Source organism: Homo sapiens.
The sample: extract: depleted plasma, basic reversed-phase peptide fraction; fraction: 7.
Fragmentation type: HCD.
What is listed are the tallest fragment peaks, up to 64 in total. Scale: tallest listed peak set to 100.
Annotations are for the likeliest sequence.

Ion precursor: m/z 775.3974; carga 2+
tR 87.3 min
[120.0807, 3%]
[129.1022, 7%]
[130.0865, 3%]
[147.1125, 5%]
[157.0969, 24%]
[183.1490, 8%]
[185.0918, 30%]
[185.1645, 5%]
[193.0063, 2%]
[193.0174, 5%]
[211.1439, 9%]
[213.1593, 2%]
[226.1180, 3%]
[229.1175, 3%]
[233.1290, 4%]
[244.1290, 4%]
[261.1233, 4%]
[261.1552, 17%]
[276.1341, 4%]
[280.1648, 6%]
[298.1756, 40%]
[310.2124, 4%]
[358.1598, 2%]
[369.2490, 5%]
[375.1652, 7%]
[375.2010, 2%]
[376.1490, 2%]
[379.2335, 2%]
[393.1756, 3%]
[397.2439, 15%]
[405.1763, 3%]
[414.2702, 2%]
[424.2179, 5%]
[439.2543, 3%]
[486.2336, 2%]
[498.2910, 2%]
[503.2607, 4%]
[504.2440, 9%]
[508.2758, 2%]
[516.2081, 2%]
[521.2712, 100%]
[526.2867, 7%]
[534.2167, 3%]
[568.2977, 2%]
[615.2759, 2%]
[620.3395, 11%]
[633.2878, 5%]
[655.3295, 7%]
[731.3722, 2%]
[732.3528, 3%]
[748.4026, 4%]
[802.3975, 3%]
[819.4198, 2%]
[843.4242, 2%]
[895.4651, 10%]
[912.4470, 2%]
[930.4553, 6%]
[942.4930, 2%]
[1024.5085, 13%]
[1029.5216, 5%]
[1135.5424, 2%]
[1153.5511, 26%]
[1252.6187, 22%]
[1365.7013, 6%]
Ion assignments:
- y1+, 147.1125
- y2+, 261.1552
- y3+, 424.2179
- y4+, 521.2712
- y5+, 620.3395
- y6+, 748.4026
- y7+, 895.4651
- y8+, 1024.5085
- y9+, 1153.5511
- y10+, 1252.6187
- y11+, 1365.7013
- b2+, 185.0918
- b3+, 298.1756
- b4+, 397.2439
- b5+, 526.2867
- b6+, 655.3295
- b7+, 802.3975
- b8+, 930.4553
- b9+, 1029.5216
- y1-H2O+, 129.1022
- y1-NH3+, 130.0865
- y2-NH3+, 244.1290
- y4-H2O+, 503.2607
- y4-NH3+, 504.2440
- y6-NH3+, 731.3722
- y9-H2O+, 1135.5424
- b3-H2O+, 280.1648
- b4-H2O+, 379.2335
- b5-H2O+, 508.2758
- b8-H2O+, 912.4470
- a2+, 157.0969
- a4+, 369.2490
- a5+, 498.2910
- int. PI-CO, 183.1490
- int. IV-CO, 185.1645
- int. PI, 211.1439
- int. IV, 213.1593
- int. VE, 229.1175
- int. PY-CO, 233.1290
- int. PY, 261.1233
- int. FQ, 276.1341
- int. PIV, 310.2124
- int. VEE, 358.1598
- int. PYN, 375.1652
- int. FQV, 375.2010
- int. EFQ, 405.1763
- int. PIVE, 439.2543
- int. EEFQ, 534.2167
- int. PIVEE, 568.2977
- imm. F, 120.0807
Shortlist:
1. SPIVEEFQVPYNK - near certain
PTMs: none
Calculated mass: 1548.7824 Da
Mass error: -1.4 ppm
Explained intensity: 93%
Backbone bonds with an ion: 11 of 12
Protein: Complement C1s subcomponent (C1S, P09871)
Organism: Homo sapiens
Precursor neutral mass: 1548.780 Da
Residues whose order the peaks leave open: S1-P2